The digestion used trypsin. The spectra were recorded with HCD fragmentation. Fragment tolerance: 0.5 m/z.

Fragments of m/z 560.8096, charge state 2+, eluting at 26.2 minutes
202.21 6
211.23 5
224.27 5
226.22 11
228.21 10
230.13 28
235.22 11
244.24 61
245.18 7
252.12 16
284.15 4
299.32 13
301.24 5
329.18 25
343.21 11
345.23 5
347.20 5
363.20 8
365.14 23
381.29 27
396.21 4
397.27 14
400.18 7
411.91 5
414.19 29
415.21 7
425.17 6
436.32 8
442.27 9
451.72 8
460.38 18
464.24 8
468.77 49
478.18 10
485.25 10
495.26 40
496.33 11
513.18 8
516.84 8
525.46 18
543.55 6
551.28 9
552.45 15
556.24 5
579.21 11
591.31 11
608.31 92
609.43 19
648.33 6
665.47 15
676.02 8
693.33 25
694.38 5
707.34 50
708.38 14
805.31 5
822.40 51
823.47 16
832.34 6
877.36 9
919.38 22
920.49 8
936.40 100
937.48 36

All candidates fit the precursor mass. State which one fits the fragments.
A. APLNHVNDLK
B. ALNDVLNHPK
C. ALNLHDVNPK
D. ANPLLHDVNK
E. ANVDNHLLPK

Answer B: ALNDVLNHPK. Matching the b and y ions to the spectrum gives 3 for A, 14 for B, 8 for C, 4 for D and 4 for E.

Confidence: firm
Labelled peaks: y2 (244.24), y3 (381.29), y4 (495.26), y5 (608.31), y6 (707.34), y7 (822.40), y7++ (411.91), y8 (936.40), y8++ (468.77), y9++ (525.46), b3 (299.32), b4 (414.19), b5 (513.18), b8 (877.36), y2-H2O (226.22), y3-H2O (363.20), y4-NH3 (478.18), y5-NH3 (591.31), y7-NH3 (805.31), y8-NH3 (919.38), b4-H2O (396.21), b4-NH3 (397.27), b4 M+1 (415.21), y4 M+1 (496.33), y5 M+1 (609.43), y6 M+1 (708.38), y7 M+1 (823.47), y8-NH3 M+1 (920.49), y8 M+1 (937.48)